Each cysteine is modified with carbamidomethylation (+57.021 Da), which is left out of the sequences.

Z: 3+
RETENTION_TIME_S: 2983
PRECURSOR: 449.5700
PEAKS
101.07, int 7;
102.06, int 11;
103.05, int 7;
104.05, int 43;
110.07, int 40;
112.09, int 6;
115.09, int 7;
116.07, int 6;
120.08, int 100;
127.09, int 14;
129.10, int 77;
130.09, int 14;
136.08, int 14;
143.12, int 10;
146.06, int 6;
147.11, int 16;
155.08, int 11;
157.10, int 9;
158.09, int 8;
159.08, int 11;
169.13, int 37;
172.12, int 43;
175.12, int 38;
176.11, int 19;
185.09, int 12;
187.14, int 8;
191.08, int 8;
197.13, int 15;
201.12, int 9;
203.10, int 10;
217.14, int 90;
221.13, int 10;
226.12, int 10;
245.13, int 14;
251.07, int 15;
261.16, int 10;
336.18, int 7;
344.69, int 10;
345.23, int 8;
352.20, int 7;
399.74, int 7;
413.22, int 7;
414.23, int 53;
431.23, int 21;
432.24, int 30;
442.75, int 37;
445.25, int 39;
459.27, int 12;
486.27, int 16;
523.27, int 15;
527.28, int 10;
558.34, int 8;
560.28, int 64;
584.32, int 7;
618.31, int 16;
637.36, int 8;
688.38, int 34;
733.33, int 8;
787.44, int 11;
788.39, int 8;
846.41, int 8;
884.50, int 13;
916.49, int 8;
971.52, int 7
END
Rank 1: MIMSPVKN[Deamidated]NVGR, probability 98%
Modified residues: deamidation on N8; Calculated mass: 1345.6846 Da; Precursor mass error: +2.6 ppm; From protein: Protein FAM3D (FAM3D, Q96BQ1); Position in protein: 88-99; Organism: Homo sapiens; Neutral mass: 1345.688 Da; Order not shown by the fragments: M1-I2, N9-G11
Ion assignments:
217.14  a2
560.28  y5
104.05  imm(M)
445.25  y4
175.12  y1
442.75  y8++
688.38  y6
486.27  y9++
245.13  b2
884.50  y8
787.44  y7
344.69  y6++
158.09  y1-NH3
971.52  y9
336.18  y6-NH3++
112.09  imm(R-NH3)

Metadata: Species of origin: Homo sapiens. Experimental condition: material: colon mucosa biopsy (sigmoid); clinical group: ulcerative colitis (non-inflamed tissue); method: nanoLC C18, Q Exactive Plus, positive DDA, label-free. Proteins were cut into peptides with trypsin. Fragmentation mode: HCD.